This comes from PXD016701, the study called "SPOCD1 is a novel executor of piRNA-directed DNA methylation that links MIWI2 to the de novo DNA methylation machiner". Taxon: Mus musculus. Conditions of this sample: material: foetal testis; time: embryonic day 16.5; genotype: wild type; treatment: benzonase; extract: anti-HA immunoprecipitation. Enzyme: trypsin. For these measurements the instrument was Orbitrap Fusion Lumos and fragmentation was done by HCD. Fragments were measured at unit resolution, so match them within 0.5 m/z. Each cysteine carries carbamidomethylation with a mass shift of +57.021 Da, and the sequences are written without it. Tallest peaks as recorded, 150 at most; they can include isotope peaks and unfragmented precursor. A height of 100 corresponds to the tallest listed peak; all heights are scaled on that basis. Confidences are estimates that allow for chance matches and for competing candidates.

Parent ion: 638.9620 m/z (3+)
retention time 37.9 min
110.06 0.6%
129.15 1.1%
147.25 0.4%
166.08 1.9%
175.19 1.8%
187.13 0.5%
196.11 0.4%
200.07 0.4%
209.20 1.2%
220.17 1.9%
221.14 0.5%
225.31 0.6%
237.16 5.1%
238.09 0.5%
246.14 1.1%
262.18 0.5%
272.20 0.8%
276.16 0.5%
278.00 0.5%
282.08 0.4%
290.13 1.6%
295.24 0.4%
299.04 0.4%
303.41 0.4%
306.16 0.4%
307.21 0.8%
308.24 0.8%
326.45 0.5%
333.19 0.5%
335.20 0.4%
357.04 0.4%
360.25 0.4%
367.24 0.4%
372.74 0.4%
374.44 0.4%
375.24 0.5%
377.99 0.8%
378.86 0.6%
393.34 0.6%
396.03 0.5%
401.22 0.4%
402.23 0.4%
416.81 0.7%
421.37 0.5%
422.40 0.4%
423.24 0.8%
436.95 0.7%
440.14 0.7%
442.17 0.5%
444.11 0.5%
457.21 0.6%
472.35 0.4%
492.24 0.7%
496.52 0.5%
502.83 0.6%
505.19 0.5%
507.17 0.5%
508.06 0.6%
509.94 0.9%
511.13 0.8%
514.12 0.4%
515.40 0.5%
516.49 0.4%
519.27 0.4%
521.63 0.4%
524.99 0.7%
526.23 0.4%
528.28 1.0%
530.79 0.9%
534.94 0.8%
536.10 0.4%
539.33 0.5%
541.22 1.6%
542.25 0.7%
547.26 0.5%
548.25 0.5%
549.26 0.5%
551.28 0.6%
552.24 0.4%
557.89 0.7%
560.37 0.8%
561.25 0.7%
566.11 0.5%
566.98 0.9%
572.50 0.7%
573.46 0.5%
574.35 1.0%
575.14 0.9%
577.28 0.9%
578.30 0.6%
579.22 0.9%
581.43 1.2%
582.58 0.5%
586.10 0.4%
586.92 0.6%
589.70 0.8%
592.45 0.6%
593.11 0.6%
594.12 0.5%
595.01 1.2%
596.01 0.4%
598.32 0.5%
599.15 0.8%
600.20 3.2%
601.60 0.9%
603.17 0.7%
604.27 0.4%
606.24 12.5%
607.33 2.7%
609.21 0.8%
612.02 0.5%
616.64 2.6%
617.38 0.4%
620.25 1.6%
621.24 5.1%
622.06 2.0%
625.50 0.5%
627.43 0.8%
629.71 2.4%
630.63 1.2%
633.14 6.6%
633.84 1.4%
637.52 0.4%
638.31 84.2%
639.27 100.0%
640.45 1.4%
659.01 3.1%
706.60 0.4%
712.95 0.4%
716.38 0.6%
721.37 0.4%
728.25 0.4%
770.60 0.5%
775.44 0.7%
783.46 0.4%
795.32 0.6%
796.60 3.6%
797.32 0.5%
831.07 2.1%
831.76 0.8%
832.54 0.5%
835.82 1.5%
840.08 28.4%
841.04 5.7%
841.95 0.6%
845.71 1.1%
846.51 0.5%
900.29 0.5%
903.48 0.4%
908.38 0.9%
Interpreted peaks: 175.19 (y1); 246.14 (y2); 775.44 (y7); 659.01 (y11^2+); 796.60 (y13^2+); 840.08 (y14^2+); 606.24 (y15^3+); 237.16 (b2); 599.15 (b5); 633.14 (parent-H2O^3+); 110.06 (imm. H)
Proposed sequence: VHSCDQERQSALEEAR (0.99)
Modifications: only the fixed ones
Elemental formula: C75H123N27O30S
Mass error: -0.4 ppm
Share of listed intensity explained: 18%
Bonds covered: 7 of 15
Source protein: SPARC-related modular calcium-binding protein 1 (Smoc1, Q8BLY1)
Residues: 234-249
Taxon: Mus musculus
Precursor neutral mass: 1913.864 Da
Order not fixed by the main ion series: C4-D5, Q6-Q9, S10-E14